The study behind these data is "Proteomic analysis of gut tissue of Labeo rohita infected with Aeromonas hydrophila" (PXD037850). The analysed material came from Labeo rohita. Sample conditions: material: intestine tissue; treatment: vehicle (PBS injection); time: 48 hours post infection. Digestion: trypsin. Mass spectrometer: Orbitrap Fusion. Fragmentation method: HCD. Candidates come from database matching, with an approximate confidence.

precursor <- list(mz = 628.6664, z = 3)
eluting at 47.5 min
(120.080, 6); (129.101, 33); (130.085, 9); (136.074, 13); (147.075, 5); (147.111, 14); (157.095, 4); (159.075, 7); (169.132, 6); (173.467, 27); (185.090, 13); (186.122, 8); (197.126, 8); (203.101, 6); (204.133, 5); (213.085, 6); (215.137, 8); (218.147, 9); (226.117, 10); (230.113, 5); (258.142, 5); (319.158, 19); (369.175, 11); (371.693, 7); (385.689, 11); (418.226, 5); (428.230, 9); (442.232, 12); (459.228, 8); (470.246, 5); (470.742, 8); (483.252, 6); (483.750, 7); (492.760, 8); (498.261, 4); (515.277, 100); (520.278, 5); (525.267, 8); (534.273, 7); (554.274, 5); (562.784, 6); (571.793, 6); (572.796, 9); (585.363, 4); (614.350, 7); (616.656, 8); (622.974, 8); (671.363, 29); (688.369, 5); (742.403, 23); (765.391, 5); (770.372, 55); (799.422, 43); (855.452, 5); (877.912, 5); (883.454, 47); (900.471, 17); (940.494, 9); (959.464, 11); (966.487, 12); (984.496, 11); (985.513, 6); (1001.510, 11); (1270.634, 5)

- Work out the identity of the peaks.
  y(1)-H2O+ = 129.101; y(1)-NH3+ = 130.085; a(2)+ = 147.075; y(1)+ = 147.111; int(GV) = 157.095; int(TG) = 159.075; int(VP-CO) = 169.132; int(PD-CO) = 185.090; int(VP) = 197.126; int(TT) = 203.101; int(PD) = 213.085; int(LT) = 215.137; b(4)++ = 230.113; y(5)++ = 258.142; y(3)+ = 319.158; int(PVGD) = 369.175; b(7)++ = 385.689; y(4)+ = 418.226; b(8)++ = 442.232; b(4)+ = 459.228; b(9)-H2O++ = 483.750; b(9)++ = 492.760; y(5)+ = 515.277; b(10)-H2O++ = 534.273; b(11)-H2O++ = 562.784; b(11)++ = 571.793; y(6)+ = 614.350; prec-NH3+++ = 622.974; y(7)+ = 671.363; y(8)+ = 742.403; b(7)+ = 770.372; y(9)+ = 799.422; y(17)++ = 855.452; b(8)+ = 883.454; y(10)+ = 900.471; b(9)-H2O+ = 966.487; b(9)+ = 984.496; y(11)+ = 1001.510; b(13)+ = 1270.634

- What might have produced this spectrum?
  SSQRPDVLTTGAGVPVGDK - 99%

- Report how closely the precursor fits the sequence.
  Calc. m/z 628.6656, error +1.3 ppm.